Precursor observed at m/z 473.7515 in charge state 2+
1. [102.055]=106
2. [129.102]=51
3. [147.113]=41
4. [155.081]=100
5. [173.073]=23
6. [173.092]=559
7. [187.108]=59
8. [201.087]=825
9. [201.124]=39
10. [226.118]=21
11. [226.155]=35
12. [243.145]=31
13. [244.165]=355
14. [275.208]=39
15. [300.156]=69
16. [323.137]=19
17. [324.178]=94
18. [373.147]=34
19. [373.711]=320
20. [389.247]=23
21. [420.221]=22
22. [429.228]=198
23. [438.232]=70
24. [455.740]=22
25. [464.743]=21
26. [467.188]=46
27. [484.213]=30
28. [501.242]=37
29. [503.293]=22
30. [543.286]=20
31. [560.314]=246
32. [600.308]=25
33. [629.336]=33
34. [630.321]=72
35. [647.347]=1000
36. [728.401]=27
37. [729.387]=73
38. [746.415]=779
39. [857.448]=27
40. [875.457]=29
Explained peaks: 647.347 = y(6) | 201.087 = b(2) | 746.415 = y(7) | 173.092 = a(2) | 373.711 = y(7)^2 | 560.314 = y(5) | 429.228 = y(8)-18^2 | 102.055 = immonium E | 324.178 = y(6)^2 | 729.387 = y(7)-17 | 630.321 = y(6)-17 | 438.232 = y(8)^2 | 300.156 = b(3) | 187.108 = internal VS | 129.102 = y(1)-18 | 147.113 = y(1) | 275.208 = y(2) | 373.147 = internal SGNN | 629.336 = y(6)-18 | 243.145 = internal NK | 875.457 = y(8) | 857.448 = y(8)-18 | 728.401 = y(7)-18 | 389.247 = y(3) | 503.293 = y(4) | 464.743 = precursor-18^2 | 543.286 = y(5)-17
Best candidate: AEVSGNNKK, near certain, 99%
Modified residues: none
Elemental formula: C38H67N13O15
Share of listed intensity explained: 86%
Backbone bonds with an ion: 8 of 8
Observed mass: 945.488 Da
Stretches of unproven order: none

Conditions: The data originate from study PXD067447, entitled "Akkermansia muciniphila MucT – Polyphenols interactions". Species of origin: Akkermansia muciniphila ATCC BAA-835. The digesting enzyme was trypsin. The spectra come from Orbitrap Exploris 480, and fragmentation was by HCD.